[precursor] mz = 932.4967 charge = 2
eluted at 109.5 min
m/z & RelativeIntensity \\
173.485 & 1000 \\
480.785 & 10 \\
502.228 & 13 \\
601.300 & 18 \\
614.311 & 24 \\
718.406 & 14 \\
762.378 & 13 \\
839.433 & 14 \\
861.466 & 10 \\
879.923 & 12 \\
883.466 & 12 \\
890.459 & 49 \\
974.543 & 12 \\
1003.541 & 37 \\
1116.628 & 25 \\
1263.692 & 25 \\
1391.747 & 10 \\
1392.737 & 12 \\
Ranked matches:
1. VPEFQFLIGDSAATQLK	0.90
Modifications: none; Precursor mass error: +0.6 ppm; Share of listed intensity explained: 15%; Bond coverage: 6 of 16; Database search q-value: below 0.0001; Order not shown by the fragments: V1-F4, G9-D10, S11-K17
Peak assignments: 718.406 (y7); 890.459 (y9); 1003.541 (y10); 1116.628 (y11); 1263.692 (y12); 1391.747 (y13); 601.300 (b5); 861.466 (b7); 974.543 (b8)

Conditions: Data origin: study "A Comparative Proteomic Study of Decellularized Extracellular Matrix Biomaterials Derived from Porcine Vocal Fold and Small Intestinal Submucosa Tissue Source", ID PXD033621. The sample was sourced from Sus scrofa. The sample: material: vocal fold; treatment: native (not decellularized). The proteins were cleaved with trypsin. The data come from Orbitrap Fusion.